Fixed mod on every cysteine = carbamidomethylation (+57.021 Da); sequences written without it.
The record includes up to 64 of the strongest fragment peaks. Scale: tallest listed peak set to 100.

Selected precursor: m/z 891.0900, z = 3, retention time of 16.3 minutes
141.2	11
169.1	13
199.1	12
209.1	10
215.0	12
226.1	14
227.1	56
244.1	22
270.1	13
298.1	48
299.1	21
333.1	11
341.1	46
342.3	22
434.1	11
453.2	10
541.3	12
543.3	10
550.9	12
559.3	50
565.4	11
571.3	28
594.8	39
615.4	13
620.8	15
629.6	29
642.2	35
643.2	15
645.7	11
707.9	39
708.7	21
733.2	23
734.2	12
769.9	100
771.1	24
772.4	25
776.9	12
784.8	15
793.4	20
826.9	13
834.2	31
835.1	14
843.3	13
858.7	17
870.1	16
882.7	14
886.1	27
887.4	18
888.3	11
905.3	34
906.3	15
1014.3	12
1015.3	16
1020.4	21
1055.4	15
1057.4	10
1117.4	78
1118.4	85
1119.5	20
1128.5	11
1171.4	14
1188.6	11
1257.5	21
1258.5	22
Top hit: RLTSLAEDQNEPEAPDATANNTSAR [very strong]
Modified residues: none | Elemental formula: C107H175N35O45 | Monoisotopic mass: 2670.2481 Da | Bond coverage: 15 of 24 | Source protein: RE52507p (Incenp, Q8IGP7) | Residues: 97-121 | Neutral mass: 2670.248 Da | Order not fixed by the main ion series: T3-L5, E7-Q9, P12-E13, A19-N21, S23-R25
What each peak is:
141.2	11 ?
169.1	13 ?
199.1	12 ?
209.1	10 ?
215.0	12 ?
226.1	14 ?
227.1	56 ?
244.1	22 ?
270.1	13 b2
298.1	48 ?
299.1	21 ?
333.1	11 y3
341.1	46 ?
342.3	22 ?
434.1	11 y4
453.2	10 y9²⁺
541.3	12 ?
543.3	10 ?
550.9	12 ?
559.3	50 y11²⁺
565.4	11 ?
571.3	28 b5
594.8	39 y12²⁺
615.4	13 ?
620.8	15 ?
629.6	29 ?
642.2	35 b6
643.2	15 b6+i
645.7	11 ?
707.9	39 y14²⁺
708.7	21 ?
733.2	23 y7
734.2	12 y7+i
769.9	100 ?
771.1	24 ?
772.4	25 y15²⁺
776.9	12 ?
784.8	15 ?
793.4	20 ?
826.9	13 ?
834.2	31 y8
835.1	14 y8+i
843.3	13 ?
858.7	17 ?
870.1	16 ?
882.7	14 ?
886.1	27 ?
887.4	18 ?
888.3	11 ?
905.3	34 y9
906.3	15 y9+i
1014.3	12 b9
1015.3	16 y19²⁺
1020.4	21 y10
1055.4	15 ?
1057.4	10 ?
1117.4	78 y11
1118.4	85 ?
1119.5	20 ?
1128.5	11 b10
1171.4	14 y12-NH3
1188.6	11 ?
1257.5	21 b11
1258.5	22 y24²⁺

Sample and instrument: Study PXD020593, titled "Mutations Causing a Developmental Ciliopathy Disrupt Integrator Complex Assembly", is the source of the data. Species listed for the study: Drosophila melanogaster and Homo sapiens. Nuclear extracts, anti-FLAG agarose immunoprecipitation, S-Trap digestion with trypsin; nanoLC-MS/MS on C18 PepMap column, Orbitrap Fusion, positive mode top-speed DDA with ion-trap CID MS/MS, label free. Sample details: strain: S2. Protein cleavage by trypsin. Data were collected on Orbitrap Fusion. Fragments were measured at unit resolution, so match them within 0.5 m/z.